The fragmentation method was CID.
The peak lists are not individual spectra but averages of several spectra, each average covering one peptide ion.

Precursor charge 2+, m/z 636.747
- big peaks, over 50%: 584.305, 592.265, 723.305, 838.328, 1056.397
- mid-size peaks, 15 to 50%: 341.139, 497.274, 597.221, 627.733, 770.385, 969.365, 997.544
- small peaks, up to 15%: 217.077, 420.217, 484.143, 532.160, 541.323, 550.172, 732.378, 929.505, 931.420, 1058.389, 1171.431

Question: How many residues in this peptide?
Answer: The peptide has 11 residues.

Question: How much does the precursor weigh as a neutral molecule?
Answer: 1271.479 Da, calculated as (m/z − 1.00728) × 2.

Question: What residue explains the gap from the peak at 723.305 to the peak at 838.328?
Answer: The step is 115.023; aspartate (D) has residue mass 115.027 and matches it.

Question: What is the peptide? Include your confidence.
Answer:
  TDSMDMGDWSK [0.99]

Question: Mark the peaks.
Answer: {"y3": 420.217, "y5": 592.265, "y6": 723.305, "y7": 838.328, "y8": 969.365, "y9": 1056.397, "y10": 1171.431, "b2": 217.077, "b5": 550.172, "b5-H2O": 532.160, "prec-H2O++": 627.733}

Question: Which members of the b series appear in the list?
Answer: b2 and b5.